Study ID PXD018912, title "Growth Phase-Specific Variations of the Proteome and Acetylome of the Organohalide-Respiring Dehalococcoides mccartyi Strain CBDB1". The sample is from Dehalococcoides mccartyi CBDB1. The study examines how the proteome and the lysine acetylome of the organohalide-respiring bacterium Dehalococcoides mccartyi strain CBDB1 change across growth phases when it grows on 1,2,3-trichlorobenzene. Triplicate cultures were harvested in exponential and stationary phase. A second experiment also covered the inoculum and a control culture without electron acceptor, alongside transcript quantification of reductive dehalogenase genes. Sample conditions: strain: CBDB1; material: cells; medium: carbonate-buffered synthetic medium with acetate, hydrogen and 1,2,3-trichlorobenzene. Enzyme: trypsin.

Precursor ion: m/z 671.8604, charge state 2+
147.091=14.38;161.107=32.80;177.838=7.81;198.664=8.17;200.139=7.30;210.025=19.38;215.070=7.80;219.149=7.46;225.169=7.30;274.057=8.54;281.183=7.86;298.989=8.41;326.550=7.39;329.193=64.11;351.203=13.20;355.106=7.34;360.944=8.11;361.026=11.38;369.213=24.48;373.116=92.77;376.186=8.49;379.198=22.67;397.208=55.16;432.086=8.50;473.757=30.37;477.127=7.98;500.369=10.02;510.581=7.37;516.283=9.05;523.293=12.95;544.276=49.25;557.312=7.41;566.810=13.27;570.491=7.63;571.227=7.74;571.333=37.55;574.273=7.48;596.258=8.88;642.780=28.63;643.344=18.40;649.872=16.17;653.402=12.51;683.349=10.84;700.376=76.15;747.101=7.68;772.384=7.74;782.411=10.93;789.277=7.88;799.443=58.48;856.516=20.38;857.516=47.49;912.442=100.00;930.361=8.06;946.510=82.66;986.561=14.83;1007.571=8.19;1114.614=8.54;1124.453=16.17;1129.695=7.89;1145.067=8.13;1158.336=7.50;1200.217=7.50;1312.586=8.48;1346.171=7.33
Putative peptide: [Gln->pyro-Glu]-QVSVFVENKPGR
Confidence: 0.99
Mods: cyclisation to pyroglutamate on the N-terminus
Chemical formula: C60H95N17O18
Error: +1.6 ppm
Explained intensity: 46%
Observed mass: 1341.706 Da
Order taken from the database: Q1-V2, N8-K9, P10-R12
Assigned peaks: [(329.193, "y3"), (571.333, "y5"), (700.376, "y6"), (799.443, "y7"), (946.510, "y8"), (473.757, "y8(2+)"), (523.293, "y9(2+)"), (566.810, "y10(2+)"), (397.208, "b4"), (544.276, "b5"), (643.344, "b6"), (772.384, "b7"), (683.349, "y6-NH3"), (782.411, "y7-NH3"), (379.198, "b4-H2O"), (369.213, "a4"), (516.283, "a5"), (376.186, "internal FVE")]